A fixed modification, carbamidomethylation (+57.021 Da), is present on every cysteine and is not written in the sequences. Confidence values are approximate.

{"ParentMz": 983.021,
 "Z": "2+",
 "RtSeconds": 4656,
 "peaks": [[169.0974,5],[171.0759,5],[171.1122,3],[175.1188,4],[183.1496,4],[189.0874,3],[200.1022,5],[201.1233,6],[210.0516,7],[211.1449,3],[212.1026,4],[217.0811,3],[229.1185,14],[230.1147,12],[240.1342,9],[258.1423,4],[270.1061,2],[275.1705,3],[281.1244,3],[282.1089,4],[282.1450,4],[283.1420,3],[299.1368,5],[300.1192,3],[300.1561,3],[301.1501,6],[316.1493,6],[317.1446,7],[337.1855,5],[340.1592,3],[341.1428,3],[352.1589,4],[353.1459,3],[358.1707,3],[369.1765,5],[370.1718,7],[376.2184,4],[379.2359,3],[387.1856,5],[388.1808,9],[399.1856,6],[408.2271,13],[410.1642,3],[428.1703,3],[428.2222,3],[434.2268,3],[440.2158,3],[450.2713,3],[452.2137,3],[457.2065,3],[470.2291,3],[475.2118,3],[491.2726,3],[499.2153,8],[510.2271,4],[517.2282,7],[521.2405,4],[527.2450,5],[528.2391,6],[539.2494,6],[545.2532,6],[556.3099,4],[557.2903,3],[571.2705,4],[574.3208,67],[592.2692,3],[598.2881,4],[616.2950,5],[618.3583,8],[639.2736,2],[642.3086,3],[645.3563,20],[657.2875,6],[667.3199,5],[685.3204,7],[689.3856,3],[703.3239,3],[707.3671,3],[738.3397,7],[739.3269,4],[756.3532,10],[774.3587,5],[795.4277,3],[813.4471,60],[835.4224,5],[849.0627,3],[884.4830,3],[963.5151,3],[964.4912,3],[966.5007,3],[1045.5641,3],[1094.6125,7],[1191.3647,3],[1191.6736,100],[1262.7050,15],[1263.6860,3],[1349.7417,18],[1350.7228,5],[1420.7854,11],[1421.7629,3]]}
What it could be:
  VESTQASAPIPAPAAPTTQK | confident
Modified residues: none
Formula: C85H141N23O30
Theoretical neutral mass: 1964.0215 Da
Bond coverage: 14 of 19
Source protein: Ribosome-binding protein 1 (tcc-1, Q9GRZ9)
Order taken from the database: V1-E2, T4-Q5, P13-A14, P16-T17, Q19-K20
Fragment matches:
y2 +QK 275.1705
y3 +T 376.2184
y5 +PT 574.3208
y6 +A 645.3563
y8 +PA 813.4471
y9 +A 884.4830
y10 2+ +P 491.2726
y11 +I 1094.6125
y12 +P 1191.6736
y13 +A 1262.7050
y14 +S 1349.7417
y15 +A 1420.7854
b2 +VE 229.1185
b3 +S 316.1493
b5 +TQ 545.2532
b6 +A 616.2950
b7 +S 703.3239
b8 +A 774.3587
y2-NH3 258.1423
y5-H2O 556.3099
y5-NH3 557.2903
y8-H2O 795.4277
y10-H2O 963.5151
b4-H2O 399.1856
b5-H2O 527.2450
b6-H2O 598.2881
b7-H2O 685.3204
b8-H2O 756.3532
b10-H2O 966.5007
a2 201.1233
int AP 169.0974
int ST-H2O 171.0759
int PI-CO 183.1496
int ST 189.0874
int QA 200.1022
int PI 211.1449
int TQ-H2O 212.1026
int ES 217.0811
int TQ 230.1147
int APA 240.1342
int PTT-H2O 282.1450
int TQA-H2O 283.1420
int STQ-H2O 299.1368
int PTT 300.1561
int TQA 301.1501
int STQ 317.1446
int PAPA 337.1855
int QASA 358.1707
int APIP 379.2359
int STQA 388.1808
int PAPAA 408.2271

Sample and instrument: Organisms in this study: Caenorhabditis elegans and Homo sapiens. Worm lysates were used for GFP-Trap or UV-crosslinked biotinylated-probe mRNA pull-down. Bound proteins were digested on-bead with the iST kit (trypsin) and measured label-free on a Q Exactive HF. Proteolytic enzyme: trypsin. Note that the data were acquired on Q Exactive HF with HCD fragmentation.